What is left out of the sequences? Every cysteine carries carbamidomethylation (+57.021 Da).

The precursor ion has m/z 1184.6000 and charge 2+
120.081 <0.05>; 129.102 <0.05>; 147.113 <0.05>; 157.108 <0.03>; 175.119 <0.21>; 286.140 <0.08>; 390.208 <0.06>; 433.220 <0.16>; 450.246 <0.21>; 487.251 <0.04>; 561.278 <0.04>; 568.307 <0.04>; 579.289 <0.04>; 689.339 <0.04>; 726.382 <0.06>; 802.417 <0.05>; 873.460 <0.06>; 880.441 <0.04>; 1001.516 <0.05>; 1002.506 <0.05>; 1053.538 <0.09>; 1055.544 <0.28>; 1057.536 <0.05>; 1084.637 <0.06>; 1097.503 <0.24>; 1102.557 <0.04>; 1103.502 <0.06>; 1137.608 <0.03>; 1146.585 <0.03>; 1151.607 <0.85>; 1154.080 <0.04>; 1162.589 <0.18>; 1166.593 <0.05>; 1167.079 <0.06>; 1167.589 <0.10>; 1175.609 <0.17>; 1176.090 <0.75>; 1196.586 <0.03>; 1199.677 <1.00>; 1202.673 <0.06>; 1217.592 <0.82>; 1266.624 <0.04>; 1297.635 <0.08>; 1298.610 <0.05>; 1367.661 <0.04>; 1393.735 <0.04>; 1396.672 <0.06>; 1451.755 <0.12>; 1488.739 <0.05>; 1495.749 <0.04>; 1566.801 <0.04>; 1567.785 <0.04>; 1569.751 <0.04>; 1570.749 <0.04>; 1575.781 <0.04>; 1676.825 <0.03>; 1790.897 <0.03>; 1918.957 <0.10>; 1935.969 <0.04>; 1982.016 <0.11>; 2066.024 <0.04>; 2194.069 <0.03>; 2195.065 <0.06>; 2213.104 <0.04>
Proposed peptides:
1) RFEQQLAQTDGTLSTLEFQR 99%
Modifications: none; Molecular formula: C102H162N30O35; Monoisotopic mass: 2367.1819 Da; Precursor error: +1.5 ppm; Share of listed intensity explained: 54%; Source protein: Charged multivesicular body protein 4a (CHMP4A, Q9BY43); Precursor neutral mass: 2367.185 Da
Interpreted peaks: 120.081 (Imm-F), 157.108 (y1-H2O), 175.119 (y1), 433.220 (b3), 450.246 (y3), 561.278 (b4), 579.289 (y4), 689.339 (b5), 802.417 (b6), 873.460 (b7), 880.441 (y7), 1001.516 (b8), 1102.557 (b9), 1151.607 (y10), 1175.609 (prec-H2O^2+), 1176.090 (prec-NH3^2+), 1217.592 (b10), 1266.624 (y11), 1367.661 (y12), 1488.739 (b13), 1495.749 (y13), 1575.781 (b14), 1676.825 (b15), 1790.897 (y16-NH3), 1918.957 (b17), 1935.969 (y17), 2066.024 (b18), 2194.069 (b19), 2195.065 (y19-NH3)

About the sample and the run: Taxonomy: Homo sapiens. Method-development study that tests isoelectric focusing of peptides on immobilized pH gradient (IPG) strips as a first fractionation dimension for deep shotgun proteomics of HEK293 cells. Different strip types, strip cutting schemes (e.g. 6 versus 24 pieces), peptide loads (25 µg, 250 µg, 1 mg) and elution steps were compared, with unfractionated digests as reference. The digesting enzyme was trypsin. Peptides were fragmented with HCD.